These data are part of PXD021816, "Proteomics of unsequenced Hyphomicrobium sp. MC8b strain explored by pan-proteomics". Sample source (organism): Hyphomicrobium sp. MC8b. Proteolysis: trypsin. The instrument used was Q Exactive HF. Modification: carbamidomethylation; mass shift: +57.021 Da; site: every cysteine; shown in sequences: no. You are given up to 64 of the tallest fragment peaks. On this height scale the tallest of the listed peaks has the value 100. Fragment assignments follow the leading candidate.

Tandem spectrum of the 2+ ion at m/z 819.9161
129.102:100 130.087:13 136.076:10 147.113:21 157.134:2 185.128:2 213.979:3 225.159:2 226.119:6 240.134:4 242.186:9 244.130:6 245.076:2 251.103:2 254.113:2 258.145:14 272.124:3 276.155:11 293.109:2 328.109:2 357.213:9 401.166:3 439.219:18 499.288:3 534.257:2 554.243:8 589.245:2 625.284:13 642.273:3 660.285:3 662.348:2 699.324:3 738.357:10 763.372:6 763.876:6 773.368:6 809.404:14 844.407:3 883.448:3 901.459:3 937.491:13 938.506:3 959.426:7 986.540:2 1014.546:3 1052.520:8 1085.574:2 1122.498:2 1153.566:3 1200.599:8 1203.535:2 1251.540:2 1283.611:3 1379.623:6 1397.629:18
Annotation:
- 147.113: y1 +K
- 276.155: y2 +E
- 439.219: y3 +Y
- 554.243: y4 +N(+0.98)
- 625.284: y5 +A
- 738.357: y6 +L
- 809.404: y7 +A
- 937.491: y8 +K
- 1052.520: y9 +D
- 1153.566: y10 +T
- 1397.629: y12 +DE
- 699.324: y12(2+)
- 763.372: y13(2+) +K
- 242.186: b2 +LK
- 357.213: b3 +D
- 901.459: b8
- 1014.546: b9 +L
- 1085.574: b10 +A
- 1200.599: b11 +N(+0.98)
- 129.102: y1-H2O
- 130.087: y1-NH3
- 258.145: y2-H2O
- 1379.623: y12-H2O
- 225.159: b2-NH3
- 883.448: b8-H2O
- 157.134: int. AL-CO
- 185.128: int. AL
- 244.130: int. KD
- 245.076: int. DE
- 136.076: imm Y
- 763.876: y13(2+) M+1
Assignment: LKDETDKALAN(+0.98)YEK
ID confidence: 99%
Modified residues: deamidation on N11 | Formula: C71H115N17O27 | Calculated monoisotopic mass: 1637.8148 Da | Precursor error: +1.7 ppm | Bond coverage: 13 of 13 | Neutral mass: 1637.818 Da